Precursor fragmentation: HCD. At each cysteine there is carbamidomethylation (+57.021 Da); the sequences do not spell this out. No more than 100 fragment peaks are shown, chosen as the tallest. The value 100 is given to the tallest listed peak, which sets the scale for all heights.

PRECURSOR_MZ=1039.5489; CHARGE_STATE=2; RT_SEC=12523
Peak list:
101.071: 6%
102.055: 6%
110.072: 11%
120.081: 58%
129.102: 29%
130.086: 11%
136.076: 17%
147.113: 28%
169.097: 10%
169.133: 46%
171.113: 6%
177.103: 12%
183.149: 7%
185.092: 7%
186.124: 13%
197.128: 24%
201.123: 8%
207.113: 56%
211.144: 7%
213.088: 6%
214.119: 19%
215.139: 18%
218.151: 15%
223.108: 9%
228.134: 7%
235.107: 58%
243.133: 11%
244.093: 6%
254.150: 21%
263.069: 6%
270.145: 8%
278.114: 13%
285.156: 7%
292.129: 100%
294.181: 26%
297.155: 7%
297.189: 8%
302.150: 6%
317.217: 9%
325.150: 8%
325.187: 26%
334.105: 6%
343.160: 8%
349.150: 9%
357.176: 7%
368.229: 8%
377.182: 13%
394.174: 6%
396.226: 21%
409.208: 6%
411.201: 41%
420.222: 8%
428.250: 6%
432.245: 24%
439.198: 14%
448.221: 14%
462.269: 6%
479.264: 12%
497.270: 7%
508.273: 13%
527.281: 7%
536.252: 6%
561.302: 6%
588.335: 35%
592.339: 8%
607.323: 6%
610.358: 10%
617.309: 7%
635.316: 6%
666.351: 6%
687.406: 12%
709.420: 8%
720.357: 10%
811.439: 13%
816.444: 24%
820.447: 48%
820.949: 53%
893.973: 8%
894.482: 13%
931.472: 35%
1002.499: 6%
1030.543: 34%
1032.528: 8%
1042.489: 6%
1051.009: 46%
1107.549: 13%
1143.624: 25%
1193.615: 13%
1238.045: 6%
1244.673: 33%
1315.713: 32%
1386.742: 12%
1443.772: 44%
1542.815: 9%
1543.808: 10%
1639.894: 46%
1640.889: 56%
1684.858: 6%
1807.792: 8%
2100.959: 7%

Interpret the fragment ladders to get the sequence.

Precursor m/z 1039.5489, charge 2+, neutral mass 2077.083 Da.

y ladder as read from the C-terminus, with water plus a proton (19.018) as the base:
y1 147.113: +128.095 = K
y2 218.151: +71.038 = A
y3 317.217: +99.066 = V
y4 432.245: +115.028 = D
y(n) 588.335: +156.090 = maybe R, or G + V; order not shown
y(n) 687.406: +99.071 = V
y(n) 816.444: +129.038 = E
y(n) 931.472: +115.028 = D
y(n) 1030.543: +99.071 = V
y(n) 1143.624: +113.081 = L/I
y(n) 1244.673: +101.049 = T
y(n) 1315.713: +71.040 = A
y(n) 1386.742: +71.029 = A
y(n) 1443.772: +57.030 = G
y(n) 1639.894: +196.122 = maybe P + V; order not shown
Interval from the last y ion to the full peptide (MH+): 438.20 = an unresolved gap

The b series goes from the N-terminus, and its starting value is a proton (1.007):
b2 235.107: +234.100 = maybe A + Y, or F + S, or H + P; order not shown
b3 292.129: +57.022 = G
b4 439.198: +147.069 = F
b5 536.252: +97.054 = P
b6 635.316: +99.064 = V

Result: [234.100 Da]GFPVGAATLVDEV[156.090 Da]DVAK, incomplete where a mass is shown. Mass does not tell L from I, so L stands for either.

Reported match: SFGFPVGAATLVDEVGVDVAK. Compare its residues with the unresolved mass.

The gap of 234.100 is SF, calculated 234.100.
The gap of 156.090 is GV, calculated 156.090.
The whole peptide comes to 2077.073 Da, against 2077.083 measured.

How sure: 0.99
Fragment ions: 102.055: imm(E) | 120.081: imm(F) | 129.102: y1-18 | 130.086: y1-17 | 147.113: y1 | 169.133: internal PV-28 | 171.113: internal VA | 197.128: internal PV | 201.123: y2-17 | 207.113: a2 | 215.139: internal TL | 218.151: y2 | 228.134: internal VGA | 235.107: b2 | 254.150: internal PVG | 292.129: b3 | 302.150: internal GFP | 317.217: y3 | 325.187: internal PVGA | 396.226: internal PVGAA | 411.201: a4 | 432.245: y4 | 439.198: b4 | 497.270: internal PVGAAT | 536.252: b5 | 588.335: y6 | 607.323: a6 | 617.309: b6-18 | 635.316: b6 | 687.406: y7 | 811.439: y17-18^2 | 816.444: y8 | 820.447: y17^2 | 820.949: y17^2+i | 893.973: y18^2 | 894.482: y18^2+i | 931.472: y9 | 1030.543: y10 | 1143.624: y11 | 1244.673: y12 | 1315.713: y13 | 1386.742: y14 | 1443.772: y15 | 1542.815: y16 | 1543.808: y16+i | 1639.894: y17 | 1640.889: y17+i